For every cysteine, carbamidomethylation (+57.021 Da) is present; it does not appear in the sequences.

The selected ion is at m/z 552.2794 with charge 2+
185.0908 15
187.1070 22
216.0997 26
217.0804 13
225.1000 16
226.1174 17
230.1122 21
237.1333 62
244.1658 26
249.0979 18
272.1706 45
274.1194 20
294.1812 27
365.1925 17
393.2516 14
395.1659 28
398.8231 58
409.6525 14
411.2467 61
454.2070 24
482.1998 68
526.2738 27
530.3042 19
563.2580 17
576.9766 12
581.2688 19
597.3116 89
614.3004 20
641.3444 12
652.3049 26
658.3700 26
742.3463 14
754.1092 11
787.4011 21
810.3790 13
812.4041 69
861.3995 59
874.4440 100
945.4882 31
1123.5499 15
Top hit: SAASEQHVFK
Confidence: 0.99
Other possibilities: n/a
Modifications: none
Chemical formula: C48H74N14O16
Calculated monoisotopic mass: 1102.5407 Da
Explained intensity: 33%
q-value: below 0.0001
Organism: Homo sapiens
Neutral mass: 1102.544 Da
Residues whose order the peaks leave open: S1-A2, F9-K10
What each peak is: 230.1122 b3 | 294.1812 y2 | 365.1925 internal-QHV | 393.2516 y3 | 395.1659 internal-EQH | 482.1998 internal-SEQH | 530.3042 y4 | 641.3444 y5-NH3 | 658.3700 y5 | 787.4011 y6 | 810.3790 b8 | 874.4440 y7 | 945.4882 y8

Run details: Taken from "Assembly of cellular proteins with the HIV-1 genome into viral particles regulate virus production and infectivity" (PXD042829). The sample under study is from Homo sapiens. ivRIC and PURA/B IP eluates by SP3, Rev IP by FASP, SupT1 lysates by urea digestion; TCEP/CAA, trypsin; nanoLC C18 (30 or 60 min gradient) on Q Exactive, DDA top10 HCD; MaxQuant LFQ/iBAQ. Sample details: strain: SupT1; material: Flag immunoprecipitate from cell lysate. Protease used: trypsin. Measurements were performed with Q Exactive as the instrument. Peaks come from MaxQuant's processed lists, in which most multiply charged fragments are given as 1+.